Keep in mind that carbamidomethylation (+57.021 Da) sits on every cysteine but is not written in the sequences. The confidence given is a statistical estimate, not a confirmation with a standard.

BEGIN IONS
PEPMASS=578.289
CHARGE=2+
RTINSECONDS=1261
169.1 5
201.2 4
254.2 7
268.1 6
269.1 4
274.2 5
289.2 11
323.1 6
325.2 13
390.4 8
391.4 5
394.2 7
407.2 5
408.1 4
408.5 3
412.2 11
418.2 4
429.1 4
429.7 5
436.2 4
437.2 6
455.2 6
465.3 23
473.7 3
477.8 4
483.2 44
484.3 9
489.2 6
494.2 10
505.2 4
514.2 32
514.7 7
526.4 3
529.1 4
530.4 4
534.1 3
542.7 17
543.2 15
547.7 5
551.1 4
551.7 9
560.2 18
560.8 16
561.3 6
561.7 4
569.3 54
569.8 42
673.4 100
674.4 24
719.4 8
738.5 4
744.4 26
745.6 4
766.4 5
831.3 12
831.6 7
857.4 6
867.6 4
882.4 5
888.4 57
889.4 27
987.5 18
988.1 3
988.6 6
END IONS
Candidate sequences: {"APVGSAPSAEGGR": "99%"}
Mods: none; Molecular formula: C47H78N16O18; Calculated mass: 1154.5680 Da; Matched intensity: 62%; Bond coverage: 9 of 12; Measured neutral mass: 1154.563 Da; Residues the ladder does not order: P7-S8, G11-R13
Identified fragments:
169.1 → b_2
268.1 → b_3
289.2 → y_3
325.2 → b_4
394.2 → b_5-H2O
412.2 → b_5
418.2 → y_4
465.3 → b_6-H2O
483.2 → b_6
484.3 → b_6 M+1
489.2 → y_5
494.2 → y_11 2+
542.7 → y_12 2+
569.3 → p-H2O 2+
673.4 → y_7
674.4 → y_7 M+1
738.5 → b_9
744.4 → y_8
831.3 → y_9
867.6 → b_10
888.4 → y_10
889.4 → y_10 M+1
987.5 → y_11

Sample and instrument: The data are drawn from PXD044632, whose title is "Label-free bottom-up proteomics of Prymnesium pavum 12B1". This one is from Prymnesium parvum. Sample conditions: strain: 12B1; material: lyophilized cell pellet; extract: tryptic peptides (urea/SDS lysate). The proteins had been digested by trypsin. For these measurements the instrument was Orbitrap Fusion and fragmentation was done by CID. Expect fragment mass errors of up to 0.5 m/z.